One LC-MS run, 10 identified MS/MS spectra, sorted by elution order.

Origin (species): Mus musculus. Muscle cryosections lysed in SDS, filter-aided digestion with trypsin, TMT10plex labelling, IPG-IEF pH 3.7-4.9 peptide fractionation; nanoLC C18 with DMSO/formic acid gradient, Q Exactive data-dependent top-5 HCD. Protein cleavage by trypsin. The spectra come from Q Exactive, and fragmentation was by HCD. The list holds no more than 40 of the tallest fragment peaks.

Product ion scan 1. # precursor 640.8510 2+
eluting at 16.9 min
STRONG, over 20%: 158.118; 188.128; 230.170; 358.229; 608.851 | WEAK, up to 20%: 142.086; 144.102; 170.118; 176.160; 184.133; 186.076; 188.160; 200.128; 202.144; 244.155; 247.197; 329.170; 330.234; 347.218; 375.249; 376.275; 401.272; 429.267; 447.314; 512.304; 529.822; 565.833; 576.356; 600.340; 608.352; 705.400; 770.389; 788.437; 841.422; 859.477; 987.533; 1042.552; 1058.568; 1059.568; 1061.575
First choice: (+229.16)-QAM(+15.99)EEAK(+229.16) 99%
Peak identities: 376.275 is y1 | 447.314 is y2 | 576.356 is y3 | 705.400 is y4 | 358.229 is b1 | 429.267 is b2 | 788.437 is y5-CH4SO | 859.477 is y6-CH4SO | 512.304 is b3-CH4SO | 770.389 is b5-CH4SO | 841.422 is b6-CH4SO | 330.234 is a1 | 401.272 is a2 | 608.851 is precursor-CH4SO++ | 230.170 is tag ion

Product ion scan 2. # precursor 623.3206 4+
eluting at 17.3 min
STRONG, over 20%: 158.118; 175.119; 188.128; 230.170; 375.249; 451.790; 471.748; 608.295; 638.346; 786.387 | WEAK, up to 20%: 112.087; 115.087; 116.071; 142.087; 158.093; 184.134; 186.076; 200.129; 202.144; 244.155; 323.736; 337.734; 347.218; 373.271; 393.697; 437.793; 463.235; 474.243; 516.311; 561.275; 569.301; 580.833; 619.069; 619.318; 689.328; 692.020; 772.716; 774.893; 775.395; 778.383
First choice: (+229.16)-SK(+229.16)VEEEDTGDRPGASGAGNR 99%
Peak identities: 175.119 is y1 | 474.243 is y5 | 561.275 is y6 | 689.328 is y8 | 786.387 is y9 | 393.697 is y9++ | 471.748 is y10++ | 608.295 is y13++ | 337.734 is b2++ | 451.790 is b4++ | 516.311 is b5++ | 580.833 is b6++ | 638.346 is b7++ | 774.893 is b10++ | 692.020 is b16+++ | 772.716 is b19+++ | 158.093 is y1-NH3 | 463.235 is y10-NH3++ | 619.069 is precursor-NH3++++ | 112.087 is imm. R-NH3 | 230.170 is tag ion | 619.318 is precursor-NH3++++ M+1 | 775.395 is b10++ M+1

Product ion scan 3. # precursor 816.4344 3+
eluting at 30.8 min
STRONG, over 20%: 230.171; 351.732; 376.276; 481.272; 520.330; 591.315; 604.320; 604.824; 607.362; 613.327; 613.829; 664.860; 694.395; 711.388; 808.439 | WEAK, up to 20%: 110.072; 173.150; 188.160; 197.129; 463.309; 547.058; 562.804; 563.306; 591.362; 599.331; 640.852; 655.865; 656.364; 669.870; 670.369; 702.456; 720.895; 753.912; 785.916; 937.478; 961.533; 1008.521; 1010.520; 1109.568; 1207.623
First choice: (+229.16)-K(+229.16)DSGDYTITAENSSGSK(+229.16) 99%
Peak identities: 376.276 is y1 | 463.309 is y2 | 520.330 is y3 | 607.362 is y4 | 694.395 is y5 | 808.439 is y6 | 937.478 is y7 | 1008.521 is y8 | 1109.568 is y9 | 702.456 is b2 | 351.732 is b2++ | 961.533 is b5 | 481.272 is b5++ | 562.804 is b6++ | 613.327 is b7++ | 669.870 is b8++ | 604.320 is b7-H2O++ | 711.388 is b9-H2O++ | 230.171 is tag ion | 563.306 is b6++ M+1 | 604.824 is b7-H2O++ M+1 | 613.829 is b7++ M+1 | 670.369 is b8++ M+1

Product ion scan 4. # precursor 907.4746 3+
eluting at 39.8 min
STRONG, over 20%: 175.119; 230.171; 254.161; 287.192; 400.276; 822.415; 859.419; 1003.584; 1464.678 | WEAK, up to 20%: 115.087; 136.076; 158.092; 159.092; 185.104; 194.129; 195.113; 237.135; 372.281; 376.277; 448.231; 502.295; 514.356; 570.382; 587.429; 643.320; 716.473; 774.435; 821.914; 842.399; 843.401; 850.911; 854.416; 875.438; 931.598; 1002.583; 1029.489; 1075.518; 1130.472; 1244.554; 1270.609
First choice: (+229.16)-K(+229.16)EATDPRPYEAENAIESWR 90%
Peak identities: 175.119 is y1 | 448.231 is y3 | 875.438 is y7 | 1075.518 is y9 | 1464.678 is y12 | 859.419 is y14++ | 587.429 is b1 | 716.473 is b2 | 1003.584 is b5 | 502.295 is b5++ | 158.092 is y1-NH3 | 850.911 is y14-NH3++ | 254.161 is int(PR) | 643.320 is int(PRPYE) | 136.076 is imm. Y | 159.092 is imm. W | 230.171 is tag ion

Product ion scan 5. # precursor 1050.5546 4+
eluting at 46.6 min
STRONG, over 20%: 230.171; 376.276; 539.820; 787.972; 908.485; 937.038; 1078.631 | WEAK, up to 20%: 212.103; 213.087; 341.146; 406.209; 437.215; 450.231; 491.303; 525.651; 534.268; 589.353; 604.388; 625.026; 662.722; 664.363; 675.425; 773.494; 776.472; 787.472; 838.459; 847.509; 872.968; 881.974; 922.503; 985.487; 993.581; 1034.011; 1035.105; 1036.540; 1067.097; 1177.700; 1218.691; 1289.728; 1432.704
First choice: (+229.16)-AK(+229.16)DK(+229.16)ESLDPSNLM(+15.99)PPPNQTPSPDQPFTLSTSR 90%
Peak identities: 450.231 is y4 | 664.363 is y6 | 908.485 is y8 | 1036.540 is y9 | 1432.704 is y13 | 985.487 is y18++ | 1034.011 is y19++ | 773.494 is b3 | 787.972 is b8++ | 525.651 is b8+++ | 937.038 is b11++ | 625.026 is b11+++ | 993.581 is b12++ | 662.722 is b12+++ | 1067.097 is b13++ | 212.103 is int(PN) | 213.087 is int(DP) | 341.146 is int(PDQ) | 406.209 is int(PPPN) | 437.215 is int(PPNQ) | 534.268 is int(PPPNQ) | 230.171 is tag ion

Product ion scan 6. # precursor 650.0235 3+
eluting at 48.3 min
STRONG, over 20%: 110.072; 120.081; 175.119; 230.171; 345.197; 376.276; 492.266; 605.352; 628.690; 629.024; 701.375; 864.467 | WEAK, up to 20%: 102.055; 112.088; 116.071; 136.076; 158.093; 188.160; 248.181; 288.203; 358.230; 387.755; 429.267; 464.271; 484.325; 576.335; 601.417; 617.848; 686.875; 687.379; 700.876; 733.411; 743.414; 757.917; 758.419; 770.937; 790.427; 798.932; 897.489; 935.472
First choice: (+229.16)-DFIQGPVREELM(+15.99)LR 99%
Peak identities: 175.119 is y1 | 288.203 is y2 | 345.197 is b1 | 492.266 is b2 | 605.352 is b3 | 733.411 is b4 | 790.427 is b5 | 700.876 is b10++ | 158.093 is y1-NH3 | 484.325 is y4-CH4SO | 464.271 is a2 | 628.690 is precursor-CH4SO+++ | 102.055 is imm. E | 112.088 is imm. R-NH3 | 120.081 is imm. F | 230.171 is tag ion | 629.024 is precursor-CH4SO+++ M+1

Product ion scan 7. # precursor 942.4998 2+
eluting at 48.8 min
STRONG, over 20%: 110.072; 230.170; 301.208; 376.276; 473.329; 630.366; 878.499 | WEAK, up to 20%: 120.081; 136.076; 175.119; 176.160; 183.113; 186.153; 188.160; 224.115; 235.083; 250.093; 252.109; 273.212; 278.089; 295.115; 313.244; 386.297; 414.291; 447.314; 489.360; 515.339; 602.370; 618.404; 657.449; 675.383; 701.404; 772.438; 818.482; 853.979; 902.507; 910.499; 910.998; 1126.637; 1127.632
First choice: (+229.16)-AITDAAM(+15.99)M(+15.99)AEELK(+229.16) 99%
Peak identities: 376.276 is y1 | 489.360 is y2 | 618.404 is y3 | 818.482 is y5 | 301.208 is b1 | 414.291 is b2 | 515.339 is b3 | 630.366 is b4 | 701.404 is b5 | 772.438 is b6 | 273.212 is a1 | 386.297 is a2 | 602.370 is a4 | 910.499 is precursor-CH4SO++ | 230.170 is tag ion | 910.998 is precursor-CH4SO++ M+1

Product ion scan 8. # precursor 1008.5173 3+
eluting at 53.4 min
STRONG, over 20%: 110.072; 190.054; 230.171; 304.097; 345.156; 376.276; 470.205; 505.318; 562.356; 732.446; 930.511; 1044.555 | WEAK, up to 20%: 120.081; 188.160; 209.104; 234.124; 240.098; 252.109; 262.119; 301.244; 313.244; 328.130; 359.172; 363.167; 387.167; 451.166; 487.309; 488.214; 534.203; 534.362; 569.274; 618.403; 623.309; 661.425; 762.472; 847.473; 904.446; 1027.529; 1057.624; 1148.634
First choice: (+42.01)-M(+15.99)NFTVGFK(+229.16)PLLGDAHNM(+15.99)DNLEK(+229.16) 90%
Peak identities: 376.276 is y1 | 505.318 is y2 | 618.403 is y3 | 732.446 is y4 | 847.473 is y5 | 623.309 is y8++ | 190.054 is b1 | 304.097 is b2 | 451.166 is b3 | 487.309 is y2-H2O | 930.511 is y6-CH4SO | 1044.555 is y7-CH4SO | 240.098 is b2-CH4SO | 387.167 is b3-CH4SO | 488.214 is b4-CH4SO | 534.203 is b4-H2O | 1148.634 is b8-CH4SO | 209.104 is int(AH) | 234.124 is int(NF-CO) | 252.109 is int(HN) | 262.119 is int(NF) | 345.156 is int(NFT-H2O) | 363.167 is int(NFT) | 562.356 is int(GFK(+229.16)) | 661.425 is int(VGFK(+229.16)) | 110.072 is imm. H | 120.081 is imm. F | 230.171 is tag ion

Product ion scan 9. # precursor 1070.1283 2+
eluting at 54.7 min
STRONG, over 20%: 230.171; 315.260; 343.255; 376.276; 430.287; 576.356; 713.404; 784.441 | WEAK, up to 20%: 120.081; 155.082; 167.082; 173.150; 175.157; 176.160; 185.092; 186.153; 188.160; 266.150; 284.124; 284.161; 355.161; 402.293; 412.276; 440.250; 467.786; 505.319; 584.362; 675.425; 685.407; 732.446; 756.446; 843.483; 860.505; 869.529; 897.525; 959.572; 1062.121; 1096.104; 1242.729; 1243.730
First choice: (+229.16)-LSPGEALPSVVQGVAEK(+229.16) 99%
Peak identities: 376.276 is y1 | 505.319 is y2 | 576.356 is y3 | 675.425 is y4 | 732.446 is y5 | 860.505 is y6 | 959.572 is y7 | 1242.729 is y10 | 343.255 is b1 | 430.287 is b2 | 584.362 is b4 | 713.404 is b5 | 784.441 is b6 | 897.525 is b7 | 843.483 is y6-NH3 | 412.276 is b2-H2O | 315.260 is a1 | 402.293 is a2 | 685.407 is a5 | 756.446 is a6 | 869.529 is a7 | 155.082 is int(PG) | 167.082 is int(SP-H2O) | 185.092 is int(SP) | 266.150 is int(PSV-H2O) | 284.124 is int(PGE) | 284.161 is int(PSV) | 355.161 is int(PGEA) | 230.171 is tag ion | 1243.730 is y10 M+1

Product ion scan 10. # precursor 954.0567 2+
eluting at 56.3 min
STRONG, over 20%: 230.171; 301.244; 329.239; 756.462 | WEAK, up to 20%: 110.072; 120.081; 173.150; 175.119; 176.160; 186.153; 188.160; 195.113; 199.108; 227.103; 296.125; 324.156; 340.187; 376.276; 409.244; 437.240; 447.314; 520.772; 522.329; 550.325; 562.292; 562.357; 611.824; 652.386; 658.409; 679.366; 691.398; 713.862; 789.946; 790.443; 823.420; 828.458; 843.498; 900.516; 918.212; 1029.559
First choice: (+229.16)-VPPELLEGSPPWK(+229.16) 99%
Peak identities: 376.276 is y1 | 562.357 is y2 | 756.462 is y4 | 843.498 is y5 | 900.516 is y6 | 1029.559 is y7 | 789.946 is y12++ | 329.239 is b1 | 652.386 is b4 | 301.244 is a1 | 324.156 is int(PPE) | 340.187 is int(PEL) | 437.240 is int(PPEL) | 550.325 is int(PPELL) | 679.366 is int(PPELLE) | 230.171 is tag ion | 790.443 is y12++ M+1